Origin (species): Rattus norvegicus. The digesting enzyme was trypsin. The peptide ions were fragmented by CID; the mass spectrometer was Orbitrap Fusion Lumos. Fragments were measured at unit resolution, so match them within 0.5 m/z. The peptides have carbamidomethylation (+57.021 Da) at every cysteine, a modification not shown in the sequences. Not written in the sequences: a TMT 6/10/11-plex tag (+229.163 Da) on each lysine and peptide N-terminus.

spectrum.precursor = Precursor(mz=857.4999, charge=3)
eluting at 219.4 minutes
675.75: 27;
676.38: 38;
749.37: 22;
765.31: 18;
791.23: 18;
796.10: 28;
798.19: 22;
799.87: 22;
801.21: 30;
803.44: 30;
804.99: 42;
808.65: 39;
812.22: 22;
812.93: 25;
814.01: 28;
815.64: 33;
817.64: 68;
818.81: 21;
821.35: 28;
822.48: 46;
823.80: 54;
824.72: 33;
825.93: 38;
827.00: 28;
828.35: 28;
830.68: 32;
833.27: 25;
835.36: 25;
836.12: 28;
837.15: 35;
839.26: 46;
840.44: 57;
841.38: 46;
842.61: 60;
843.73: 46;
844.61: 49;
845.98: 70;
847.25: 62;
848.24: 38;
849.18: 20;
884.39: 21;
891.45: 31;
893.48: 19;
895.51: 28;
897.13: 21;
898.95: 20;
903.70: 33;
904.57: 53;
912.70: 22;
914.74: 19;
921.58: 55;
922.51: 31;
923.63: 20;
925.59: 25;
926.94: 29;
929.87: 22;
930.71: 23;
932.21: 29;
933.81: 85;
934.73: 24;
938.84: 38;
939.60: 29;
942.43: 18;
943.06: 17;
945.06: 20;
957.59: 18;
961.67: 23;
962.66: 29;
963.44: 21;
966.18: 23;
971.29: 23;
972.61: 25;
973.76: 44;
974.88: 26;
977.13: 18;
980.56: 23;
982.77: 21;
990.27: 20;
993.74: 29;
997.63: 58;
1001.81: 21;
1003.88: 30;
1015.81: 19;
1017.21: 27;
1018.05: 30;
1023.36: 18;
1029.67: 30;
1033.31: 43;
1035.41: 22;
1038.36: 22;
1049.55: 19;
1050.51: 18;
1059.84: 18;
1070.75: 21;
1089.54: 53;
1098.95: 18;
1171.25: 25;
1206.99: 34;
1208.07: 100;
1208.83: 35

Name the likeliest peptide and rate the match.
#1 YLSTPIFSKLAQWSNK [90%]

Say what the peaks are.
- b10++, 804.99
- b11++, 840.44
- y5, 891.45
- b6 or b12++, 904.57
- y6, 962.66
- b13++, 997.63
- y14++, 1033.31
- y15++, 1089.54

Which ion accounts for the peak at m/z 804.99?
m/z: 804.99 | Ion: b10++ | Description: the first 10 residues (YLSTPIFSKL), charge 2+